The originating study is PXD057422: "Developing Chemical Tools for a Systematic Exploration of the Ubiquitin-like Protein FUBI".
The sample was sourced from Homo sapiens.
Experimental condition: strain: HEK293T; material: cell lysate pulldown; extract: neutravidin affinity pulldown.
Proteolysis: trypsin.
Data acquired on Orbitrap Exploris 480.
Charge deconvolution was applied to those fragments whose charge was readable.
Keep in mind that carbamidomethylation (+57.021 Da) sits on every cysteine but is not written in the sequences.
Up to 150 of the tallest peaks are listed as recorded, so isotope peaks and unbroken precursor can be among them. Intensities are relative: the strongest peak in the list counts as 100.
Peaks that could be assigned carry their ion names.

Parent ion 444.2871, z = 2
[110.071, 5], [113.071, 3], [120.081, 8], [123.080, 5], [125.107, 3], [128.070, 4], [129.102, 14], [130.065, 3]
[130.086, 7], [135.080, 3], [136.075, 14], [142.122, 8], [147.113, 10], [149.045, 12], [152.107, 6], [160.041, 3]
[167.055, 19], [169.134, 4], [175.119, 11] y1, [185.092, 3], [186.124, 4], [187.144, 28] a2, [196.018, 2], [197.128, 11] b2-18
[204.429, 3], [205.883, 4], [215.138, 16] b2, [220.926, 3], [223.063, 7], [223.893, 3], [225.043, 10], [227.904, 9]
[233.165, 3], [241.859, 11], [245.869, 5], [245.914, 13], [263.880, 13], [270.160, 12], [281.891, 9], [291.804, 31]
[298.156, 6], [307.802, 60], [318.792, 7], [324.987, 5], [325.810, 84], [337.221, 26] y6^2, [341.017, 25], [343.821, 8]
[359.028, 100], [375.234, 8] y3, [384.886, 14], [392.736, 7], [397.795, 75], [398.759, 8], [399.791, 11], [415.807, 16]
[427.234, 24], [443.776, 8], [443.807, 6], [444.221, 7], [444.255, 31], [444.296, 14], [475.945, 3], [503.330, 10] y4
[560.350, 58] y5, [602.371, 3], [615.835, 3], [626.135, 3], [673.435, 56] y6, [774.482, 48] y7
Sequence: LTLGKLSR - almost certain, 99%
Modified residues: none | Molecular formula: C39H74N12O11 | Monoisotopic mass: 886.5600 Da | Matched intensity: 25% | Protein match: Poly [ADP-ribose] polymerase 1 (PARP1, P09874) | Organism: Homo sapiens | Precursor neutral mass: 886.560 Da | Peptide ends: one end was not made by the enzyme